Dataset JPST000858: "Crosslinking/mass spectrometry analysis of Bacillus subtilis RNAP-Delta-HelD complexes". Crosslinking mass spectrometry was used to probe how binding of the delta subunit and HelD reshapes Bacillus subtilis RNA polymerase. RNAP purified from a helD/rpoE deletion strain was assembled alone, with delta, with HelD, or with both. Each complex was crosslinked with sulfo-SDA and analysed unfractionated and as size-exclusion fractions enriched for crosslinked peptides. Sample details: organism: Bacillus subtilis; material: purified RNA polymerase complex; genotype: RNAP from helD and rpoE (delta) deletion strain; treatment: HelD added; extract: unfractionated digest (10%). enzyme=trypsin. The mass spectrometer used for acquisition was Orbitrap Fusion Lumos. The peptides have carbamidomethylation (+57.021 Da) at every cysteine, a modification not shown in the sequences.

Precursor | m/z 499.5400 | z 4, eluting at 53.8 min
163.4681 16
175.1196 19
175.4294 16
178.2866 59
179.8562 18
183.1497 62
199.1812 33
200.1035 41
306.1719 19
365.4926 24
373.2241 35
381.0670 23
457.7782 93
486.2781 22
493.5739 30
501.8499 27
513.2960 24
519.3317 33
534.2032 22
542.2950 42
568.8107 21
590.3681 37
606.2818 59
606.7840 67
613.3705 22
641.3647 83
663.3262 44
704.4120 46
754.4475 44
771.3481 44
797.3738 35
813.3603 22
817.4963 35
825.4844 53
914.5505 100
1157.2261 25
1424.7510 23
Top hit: GADVKAVIAQQPINAPFKK
How sure: near certain
Modifications: none
Calculated monoisotopic mass: 1994.1313 Da
Matched intensity: 48%
Bond coverage: 9 of 18
Precursor neutral mass: 1994.131 Da
Order taken from the database: G1-A6, P16-K19
Fragment assignments:
914.5505: y8+
457.7782: y8++
641.3647: b7+
825.4844: b9+
704.4120: y6+
754.4475: b8+
542.2950: b6+
200.1035: internal AQ
590.3681: y5+
373.2241: internal PFK
817.4963: y7+
519.3317: y4+
513.2960: y9-NH3++
613.3705: a7+